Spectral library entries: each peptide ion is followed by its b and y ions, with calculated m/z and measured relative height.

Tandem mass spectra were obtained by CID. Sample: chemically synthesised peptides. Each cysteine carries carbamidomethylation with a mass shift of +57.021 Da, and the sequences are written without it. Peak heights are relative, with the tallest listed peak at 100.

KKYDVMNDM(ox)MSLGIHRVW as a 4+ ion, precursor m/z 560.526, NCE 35
(205.10 3) <y_1>
(299.17 7) <y_4^2>
(304.17 5) <y_2>
(317.68 2) <b_5^2>
(355.71 2) <y_5^2>
(383.20 10) <b_6^2>
(384.22 7) <y_6^2>
(415.88 4) <y_10^3>
(420.26 1) <b_3>
(440.22 8) <b_7^2>
(454.22 12) <y_11^3>
(460.27 8) <y_3>
(484.28 21) <y_8^2>
(492.24 20) <y_12^3>
(497.74 7) <b_8^2>
(510.56 5) <b_13^3>
(535.29 8) <b_4>
(535.92 41) <y_13^3>
(548.26 6) <b_14^3>
(549.80 26) <y_9^2>
(568.94 6) <y_14^3>
(571.25 4) <b_9^2>
(597.33 19) <y_4>
(623.32 29) <y_10^2>
(634.36 11) <b_5>
(636.77 9) <b_10^2>
(645.98 8) <b_16^3>
(661.64 3) <y_16^3>
(679.00 42) <b_17^3>
(680.83 53) <y_11^2>
(704.33 14) <y_17^3>
(710.41 4) <y_5>
(736.83 2) <b_12^2>
(737.85 100) <y_12^2>
(765.40 20) <b_6>
(767.43 11) <y_6>
(803.37 16) <y_13^2>
(821.89 5) <b_14^2>
(852.90 3) <y_14^2>
(879.44 3) <b_7>
(880.52 4) <y_7>
(967.55 2) <y_8>
(968.47 1) <b_16^2>

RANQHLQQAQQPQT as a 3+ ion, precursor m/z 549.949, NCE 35
(345.18 15) <y_3>
(424.73 2) <b_7^2>
(473.24 6) <y_4>
(488.76 2) <b_8^2>
(524.28 1) <b_9^2>
(588.31 10) <b_10^2>
(589.80 1) <y_10^2>
(652.33 100) <b_11^2>
(653.83 16) <y_11^2>
(700.86 2) <b_12^2>
(764.89 14) <b_13^2>

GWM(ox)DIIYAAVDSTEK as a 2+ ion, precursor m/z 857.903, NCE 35
(377.20 4) <y_3>
(391.14 3) <b_3>
(464.24 10) <y_4>
(506.17 7) <b_4>
(548.78 1) <y_10^2>
(579.26 27) <y_5>
(605.32 1) <y_11^2>
(619.25 31) <b_5>
(678.33 27) <y_6>
(732.34 40) <b_6>
(736.35 11) <y_13^2>
(749.37 38) <y_7>
(820.40 47) <y_8>
(829.39 100) <y_14^2>
(895.40 22) <b_7>
(966.44 28) <b_8>
(983.47 94) <y_9>
(1037.48 25) <b_9>
(1096.55 85) <y_10>
(1136.54 25) <b_10>
(1209.64 7) <y_11>
(1251.57 9) <b_11>
(1324.66 11) <y_12>
(1338.60 5) <b_12>
(1439.65 1) <b_13>
(1471.70 7) <y_13>
(1568.69 3) <b_14>

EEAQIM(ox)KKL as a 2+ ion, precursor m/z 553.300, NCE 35
(259.09 10) <b_2>
(260.20 22) <y_2>
(268.17 2) <y_4^2>
(330.13 5) <b_3>
(388.29 20) <y_3>
(424.26 100) <y_7^2>
(458.19 7) <b_4>
(487.75 71) <b_8^2>
(488.78 39) <y_8^2>
(535.33 93) <y_4>
(571.27 7) <b_5>
(648.41 27) <y_5>
(718.31 7) <b_6>
(776.47 12) <y_6>
(846.40 5) <b_7>
(847.51 27) <y_7>
(974.50 2) <b_8>

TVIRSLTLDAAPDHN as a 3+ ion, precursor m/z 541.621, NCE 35
(201.12 5) <b_2>
(241.60 10) <y_4^2>
(270.12 3) <y_2>
(277.12 3) <y_5^2>
(312.64 2) <y_6^2>
(314.21 1) <b_3>
(335.72 3) <b_6^2>
(370.15 3) <y_7^2>
(385.15 2) <y_3>
(386.24 2) <b_7^2>
(426.70 5) <y_8^2>
(442.78 6) <b_8^2>
(470.31 7) <b_4>
(477.22 7) <y_9^2>
(482.20 100) <y_4>
(500.30 33) <b_9^2>
(533.76 13) <y_10^2>
(535.81 6) <b_10^2>
(553.24 34) <y_5>
(557.34 4) <b_5>
(571.33 64) <b_11^2>
(619.86 2) <b_12^2>
(624.27 15) <y_6>
(655.33 3) <y_12^2>
(670.42 6) <b_6>
(677.37 1) <b_13^2>
(711.87 35) <y_13^2>
(739.30 17) <y_7>
(745.90 3) <b_14^2>
(771.47 7) <b_7>
(852.38 2) <y_8>
(884.56 5) <b_8>
(953.43 2) <y_9>
(999.58 3) <b_9>
(1070.62 2) <b_10>
(1141.66 3) <b_11>

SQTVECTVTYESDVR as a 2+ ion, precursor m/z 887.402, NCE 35
(274.19 8) <y_2>
(317.15 3) <b_3>
(389.21 4) <y_3>
(416.21 2) <b_4>
(476.25 12) <y_4>
(484.74 2) <y_8^2>
(545.26 4) <b_5>
(605.29 29) <y_5>
(679.80 3) <y_11^2>
(705.29 3) <b_6>
(768.35 32) <y_6>
(779.86 7) <y_13^2>
(806.33 5) <b_7>
(843.89 11) <y_14^2>
(869.40 100) <y_7>
(905.40 5) <b_8>
(968.47 19) <y_8>
(1006.45 7) <b_9>
(1069.52 16) <y_9>
(1169.51 5) <b_10>
(1229.55 32) <y_10>
(1298.56 6) <b_11>
(1358.59 43) <y_11>
(1385.59 3) <b_12>
(1457.66 8) <y_12>
(1500.62 5) <b_13>
(1558.71 10) <y_13>
(1599.68 4) <b_14>

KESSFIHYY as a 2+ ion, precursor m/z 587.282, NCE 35
(182.08 8) <y_1>
(216.61 3) <b_4^2>
(258.14 3) <b_2>
(345.14 38) <y_2>
(371.68 1) <y_5^2>
(415.20 76) <y_6^2>
(432.21 2) <b_4>
(458.71 2) <y_7^2>
(482.20 32) <y_3>
(496.75 100) <b_8^2>
(523.23 2) <y_8^2>
(579.28 80) <b_5>
(595.29 2) <y_4>
(692.36 28) <b_6>
(742.36 5) <y_5>
(829.39 71) <y_6>
(916.42 21) <y_7>
(992.48 7) <b_8>
(1045.46 27) <y_8>

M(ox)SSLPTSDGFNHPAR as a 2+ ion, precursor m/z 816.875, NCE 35
(235.07 4) <b_2>
(322.11 3) <b_3>
(343.21 11) <y_3>
(399.70 3) <y_7^2>
(435.19 4) <b_4>
(457.22 2) <y_8^2>
(480.27 5) <y_4>
(500.73 1) <y_9^2>
(532.24 1) <b_5>
(551.26 1) <y_10^2>
(594.31 7) <y_5>
(599.78 9) <y_11^2>
(633.29 3) <b_6>
(656.33 5) <y_12^2>
(699.84 8) <y_13^2>
(720.32 2) <b_7>
(741.38 5) <y_6>
(743.36 4) <y_14^2>
(798.40 59) <y_7>
(835.35 7) <b_8>
(913.43 5) <y_8>
(1000.46 8) <y_9>
(1101.51 3) <y_10>
(1153.48 3) <b_11>
(1198.56 100) <y_11>
(1290.54 13) <b_12>
(1311.64 4) <y_12>
(1398.68 2) <y_13>
(1458.63 3) <b_14>

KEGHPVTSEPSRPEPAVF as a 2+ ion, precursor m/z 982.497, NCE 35
(433.24 7) <y_4>
(452.23 42) <b_4>
(549.28 1) <b_5>
(648.35 13) <b_6>
(659.34 6) <y_6>
(708.36 2) <y_13^2>
(749.39 7) <b_7>
(756.89 6) <y_14^2>
(766.38 25) <b_14^2>
(815.44 5) <y_7>
(825.42 6) <y_15^2>
(836.43 14) <b_8>
(850.42 18) <b_16^2>
(853.93 24) <y_16^2>
(899.96 79) <b_17^2>
(902.47 3) <y_8>
(918.45 22) <y_17^2>
(965.47 37) <b_9>
(999.53 55) <y_9>
(1062.52 2) <b_10>
(1128.57 11) <y_10>
(1215.60 19) <y_11>
(1305.65 12) <b_12>
(1316.65 29) <y_12>
(1415.72 5) <y_13>
(1512.77 100) <y_14>
(1531.75 10) <b_14>
(1706.85 2) <y_16>